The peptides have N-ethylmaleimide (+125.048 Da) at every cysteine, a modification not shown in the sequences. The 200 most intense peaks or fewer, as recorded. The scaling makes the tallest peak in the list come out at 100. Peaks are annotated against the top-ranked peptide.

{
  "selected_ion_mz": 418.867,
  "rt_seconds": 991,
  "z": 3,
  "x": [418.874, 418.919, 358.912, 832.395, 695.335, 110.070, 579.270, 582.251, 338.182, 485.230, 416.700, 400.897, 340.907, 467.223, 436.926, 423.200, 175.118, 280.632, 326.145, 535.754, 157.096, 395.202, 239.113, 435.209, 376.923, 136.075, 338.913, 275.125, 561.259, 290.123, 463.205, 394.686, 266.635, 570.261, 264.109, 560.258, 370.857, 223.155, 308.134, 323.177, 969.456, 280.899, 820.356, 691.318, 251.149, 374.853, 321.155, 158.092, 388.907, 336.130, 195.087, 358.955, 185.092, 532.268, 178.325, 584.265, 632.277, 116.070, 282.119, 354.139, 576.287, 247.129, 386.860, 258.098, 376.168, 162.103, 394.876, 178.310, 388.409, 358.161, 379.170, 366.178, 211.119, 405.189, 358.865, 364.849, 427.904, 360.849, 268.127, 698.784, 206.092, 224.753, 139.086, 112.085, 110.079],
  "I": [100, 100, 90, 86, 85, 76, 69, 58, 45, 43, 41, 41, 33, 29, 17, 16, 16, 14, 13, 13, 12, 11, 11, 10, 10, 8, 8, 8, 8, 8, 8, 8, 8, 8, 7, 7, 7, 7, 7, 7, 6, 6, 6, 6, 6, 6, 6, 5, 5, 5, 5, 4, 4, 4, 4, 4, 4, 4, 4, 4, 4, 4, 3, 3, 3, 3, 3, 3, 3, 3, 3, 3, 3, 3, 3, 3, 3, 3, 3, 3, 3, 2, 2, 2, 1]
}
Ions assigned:
* 175.118 = y1
* 338.182 = y2
* 467.223 = y3
* 582.251 = y4
* 695.335 = y5
* 832.395 = y6
* 416.700 = y6(2+)
* 969.456 = y7
* 485.230 = y7(2+)
* 535.754 = y8(2+)
* 579.270 = y9(2+)
* 185.092 = b2
* 423.200 = b4
* 560.258 = b5
* 280.632 = b5(2+)
* 394.686 = b7(2+)
* 158.092 = y1-NH3
* 321.155 = y2-NH3
* 570.261 = y9-H2O(2+)
* 268.127 = b3-H2O
* 405.189 = b4-H2O
* 157.096 = a2
* 395.202 = a4
* 211.119 = int(TH-CO)
* 223.155 = int(HL-CO)
* 239.113 = int(TH)
* 247.129 = int(HH-CO)
* 251.149 = int(HL)
* 275.125 = int(HH)
* 308.134 = int(STH-H2O)
* 326.145 = int(STH)
* 358.161 = int(LDE)
* 366.178 = int(HLD)
* 463.205 = int(STHH)
* 110.070 = imm H
* 112.085 = imm R-NH3
* 136.075 = imm Y
Peptide matches: {"PSTHHLDEYR": "almost certain, 99%"}
Elemental formula: C54H79N17O18 | Theoretical neutral mass: 1253.5789 Da | Bond coverage: 9 of 9 | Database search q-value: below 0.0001 | Order not fixed by the main ion series: none

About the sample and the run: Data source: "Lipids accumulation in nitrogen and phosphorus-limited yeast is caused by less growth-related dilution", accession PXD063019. Species in the dataset: Yarrowia lipolytica and Rhodotorula toruloides. Sample details: strain: IFO0880; material: cells; method: label-free data-dependent acquisition, Orbitrap Fusion Lumos. The digest was prepared with trypsin. How were the ions fragmented? By HCD.